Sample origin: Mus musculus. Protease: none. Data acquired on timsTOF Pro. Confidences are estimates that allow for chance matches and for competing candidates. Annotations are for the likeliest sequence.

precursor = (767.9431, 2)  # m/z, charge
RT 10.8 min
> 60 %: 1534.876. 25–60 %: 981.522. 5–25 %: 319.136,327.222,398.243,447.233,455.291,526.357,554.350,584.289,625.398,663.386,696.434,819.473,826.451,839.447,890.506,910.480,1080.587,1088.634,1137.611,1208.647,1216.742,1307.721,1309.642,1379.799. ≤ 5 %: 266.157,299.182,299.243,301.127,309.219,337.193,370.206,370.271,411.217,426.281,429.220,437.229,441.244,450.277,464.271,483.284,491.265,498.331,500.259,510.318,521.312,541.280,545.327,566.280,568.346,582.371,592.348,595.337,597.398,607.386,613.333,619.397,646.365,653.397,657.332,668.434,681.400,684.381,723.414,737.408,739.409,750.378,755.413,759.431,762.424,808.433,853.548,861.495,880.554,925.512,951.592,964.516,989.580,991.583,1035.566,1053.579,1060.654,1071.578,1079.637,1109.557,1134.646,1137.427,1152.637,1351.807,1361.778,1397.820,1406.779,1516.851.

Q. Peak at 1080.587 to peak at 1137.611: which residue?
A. The peaks are 57.024 apart, matching glycine (G) with residue mass 57.021.

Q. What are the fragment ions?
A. 319.136 y2; 447.233 y3; 584.289 y4; 839.447 y7; 910.480 y8; 981.522 y9; 491.265 y9^2+; 1080.587 y10; 1137.611 y11; 1208.647 y12; 1307.721 y13; 1406.779 y14; 455.291 b5; 625.398 b7; 696.434 b8; 880.554 b10; 951.592 b11; 1088.634 b12; 1216.742 b13; 1379.799 b14; 301.127 y2-H2O; 429.220 y3-H2O; 566.280 y4-H2O; 607.386 b7-H2O; 1361.778 b14-H2O; 681.400 b14-H2O^2+; 299.243 a3; 1060.654 a12; 1351.807 a14; 759.431 precursor-NH3^2+; 1534.876 precursor; 266.157 int HK; 337.193 int AHK; 450.277 int LAHK; 500.259 int AHKY

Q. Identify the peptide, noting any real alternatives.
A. KVVAGVAAALAHKYH (prob. 99%)

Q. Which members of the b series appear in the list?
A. b5, b7, b8, b10, b11, b12, b13 and b14.

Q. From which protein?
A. Beta-globin (Hbb-bs, A8DUK4), residues 133 to 147.